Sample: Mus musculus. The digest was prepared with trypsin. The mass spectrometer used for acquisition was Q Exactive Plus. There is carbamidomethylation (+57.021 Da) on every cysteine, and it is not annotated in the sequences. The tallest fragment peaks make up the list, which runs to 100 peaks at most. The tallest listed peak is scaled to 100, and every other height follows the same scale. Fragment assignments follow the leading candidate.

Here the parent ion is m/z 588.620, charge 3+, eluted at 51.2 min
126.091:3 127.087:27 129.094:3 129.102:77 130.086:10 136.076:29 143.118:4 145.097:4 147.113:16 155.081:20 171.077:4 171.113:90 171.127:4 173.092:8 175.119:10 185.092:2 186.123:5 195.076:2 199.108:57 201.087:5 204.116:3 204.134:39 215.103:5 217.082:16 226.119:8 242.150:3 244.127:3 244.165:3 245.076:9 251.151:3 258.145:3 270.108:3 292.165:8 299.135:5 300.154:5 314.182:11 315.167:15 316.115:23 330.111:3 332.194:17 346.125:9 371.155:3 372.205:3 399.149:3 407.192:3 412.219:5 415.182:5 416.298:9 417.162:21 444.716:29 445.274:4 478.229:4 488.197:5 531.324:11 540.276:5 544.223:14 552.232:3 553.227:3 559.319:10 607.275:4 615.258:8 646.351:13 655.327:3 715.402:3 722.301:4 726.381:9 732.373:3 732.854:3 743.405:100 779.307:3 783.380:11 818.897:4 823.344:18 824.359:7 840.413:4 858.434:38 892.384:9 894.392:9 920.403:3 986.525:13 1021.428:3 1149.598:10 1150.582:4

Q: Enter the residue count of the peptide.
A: The peptide is 16 residues long.

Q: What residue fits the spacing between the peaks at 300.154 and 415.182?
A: Peak-to-peak difference 115.028; matches aspartate (D), residue mass 115.027.

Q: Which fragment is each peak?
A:
147.113 → y1
204.134 → y2
332.194 → y3
445.274 → y4
559.319 → y5
646.351 → y6
743.405 → y7
372.205 → y7²⁺
858.434 → y8
986.525 → y9
1149.598 → y10
732.854 → y13²⁺
783.380 → y14²⁺
818.897 → y15²⁺
199.108 → b2
300.154 → b3
415.182 → b4
544.223 → b5
615.258 → b6
129.102 → y1-H2O
130.086 → y1-NH3
186.123 → y2-H2O
314.182 → y3-H2O
315.167 → y3-NH3
726.381 → y7-NH3
840.413 → y8-H2O
444.716 → b8-H2O²⁺
171.113 → a2
145.097 → int AT-CO
155.081 → int AT-H2O
173.092 → int AT
185.092 → int PS
201.087 → int EA
217.082 → int TD
242.150 → int LQ
244.127 → int KD
245.076 → int DE
292.165 → int YK
299.135 → int PSN
316.115 → int DEA
346.125 → int TDE
407.192 → int YKD
412.219 → int PSNL
417.162 → int ATDE
478.229 → int AYKD
540.276 → int PSNLQ
136.076 → imm(Y)

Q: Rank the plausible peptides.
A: (+26.02)-TATDEAYKDPSNLQGK (fairly confident)